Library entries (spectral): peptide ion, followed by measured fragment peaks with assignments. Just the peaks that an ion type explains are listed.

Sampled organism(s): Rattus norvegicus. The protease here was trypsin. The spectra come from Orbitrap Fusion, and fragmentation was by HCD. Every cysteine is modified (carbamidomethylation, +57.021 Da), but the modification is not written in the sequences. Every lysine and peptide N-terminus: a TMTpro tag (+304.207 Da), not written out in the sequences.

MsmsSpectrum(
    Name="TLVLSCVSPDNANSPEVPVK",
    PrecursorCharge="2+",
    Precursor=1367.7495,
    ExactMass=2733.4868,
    MZ=[185.092, 202.082, 227.102, 299.135, 305.214, 314.135, 326.171, 327.130, 378.267, 398.167, 406.262, 451.320, 491.350, 501.335, 512.211, 519.346, 550.389, 590.419, 599.243, 618.414, 647.441, 703.503, 731.498, 746.509, 800.520, 818.530, 950.565, 960.550, 972.604, 978.562, 1049.638, 1059.633, 1077.628, 1164.660],
    intensity=[2, 1, 5, 2, 11, 2, 3, 1, 3, 3, 21, 40, 5, 4, 2, 21, 3, 7, 2, 42, 100, 3, 24, 12, 2, 8, 5, 4, 14, 9, 2, 4, 8, 10],
    assignment=["internal-SP", "internal-NS", "internal-PE", "internal-NSP", "intact tag", "internal-SPE", "internal-PEV", "internal-PDN", "a(1)", "internal-PDNA", "b(1)", "y(1)", "a(2)", "b(2)-H2O", "internal-PDNAN", "b(2)", "y(2)", "a(3)", "internal-PDNANS", "b(3)", "y(3)", "a(4)", "b(4)", "y(4)", "b(5)-H2O", "b(5)", "a(6)", "b(6)-H2O", "y(6)", "b(6)", "a(7)", "y(7)", "b(7)", "b(8)"]
)
Certainty: 99%